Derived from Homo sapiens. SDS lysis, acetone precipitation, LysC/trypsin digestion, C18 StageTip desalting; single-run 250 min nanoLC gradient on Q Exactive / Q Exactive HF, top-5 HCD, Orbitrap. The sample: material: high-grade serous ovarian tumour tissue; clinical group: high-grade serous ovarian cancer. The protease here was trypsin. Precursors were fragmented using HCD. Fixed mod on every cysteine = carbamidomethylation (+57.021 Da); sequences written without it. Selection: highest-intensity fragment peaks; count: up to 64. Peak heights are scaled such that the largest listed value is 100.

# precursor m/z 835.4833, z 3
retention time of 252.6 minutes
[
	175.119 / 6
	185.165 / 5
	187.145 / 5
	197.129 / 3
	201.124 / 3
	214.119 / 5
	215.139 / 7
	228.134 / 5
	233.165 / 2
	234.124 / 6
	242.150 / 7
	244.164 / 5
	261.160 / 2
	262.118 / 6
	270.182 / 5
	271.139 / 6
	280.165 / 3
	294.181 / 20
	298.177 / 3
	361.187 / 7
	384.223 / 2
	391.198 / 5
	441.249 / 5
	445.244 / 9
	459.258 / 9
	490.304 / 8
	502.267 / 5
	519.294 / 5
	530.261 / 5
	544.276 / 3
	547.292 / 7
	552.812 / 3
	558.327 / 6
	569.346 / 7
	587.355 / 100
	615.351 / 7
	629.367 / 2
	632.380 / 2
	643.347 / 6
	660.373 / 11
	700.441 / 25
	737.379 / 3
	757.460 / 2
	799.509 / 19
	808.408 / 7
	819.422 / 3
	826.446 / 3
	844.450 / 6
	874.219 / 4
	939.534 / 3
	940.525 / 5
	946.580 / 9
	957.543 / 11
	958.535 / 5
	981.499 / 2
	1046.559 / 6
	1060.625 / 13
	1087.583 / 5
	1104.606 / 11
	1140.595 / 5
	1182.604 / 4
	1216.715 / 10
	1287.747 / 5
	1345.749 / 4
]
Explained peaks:
y2+ +FK: 294.181
y3++ +V: 197.129
y4+ +P: 490.304
y5+ +P: 587.355
y6+ +L: 700.441
y7+ +V: 799.509
y8+ +F: 946.580
y9+ +N: 1060.625
y11+ +GV: 1216.715
y12+ +A: 1287.747
b3+ +LGV: 270.182
b4+ +N: 384.223
b5+ +Y: 547.292
b6+ +L: 660.373
b8+ +PS: 844.450
b9+ +I: 957.543
b10+ +F: 1104.606
b13+ +IAG: 1345.749
b5-NH3+: 530.261
b6-NH3+: 643.347
b8-H2O+: 826.446
b9-H2O+: 939.534
b9-NH3+: 940.525
b10-NH3+: 1087.583
a5+: 519.294
a6+: 632.380
internal-SI: 201.124
internal-VN: 214.119
internal-AGV: 228.134
internal-IF-CO: 233.165
internal-NF-CO: 234.124
internal-IAG: 242.150
internal-IF: 261.160
internal-NF: 262.118
internal-GVN: 271.139
internal-LPS-H2O: 280.165
internal-LPS: 298.177
internal-VNF: 361.187
internal-NYL: 391.198
internal-PPVF: 441.249
internal-PSIF: 445.244
internal-PSIFI: 558.327
internal-PSIFIA: 629.367
Suggested sequence: LGVNYLPSIFIAGVNFVLPPVFK (very high, 99%)
Elemental formula: C125H190N26O28 | Explained intensity: 79% | Backbone bonds with an ion: 18 of 22 | Source protein: Voltage-gated chloride channel TMC4 (TMC4, Q7Z404) | Location: 390-412 | Protein's organism: Homo sapiens | Residues whose order the peaks leave open: L1-V3, P7-S8, F22-K23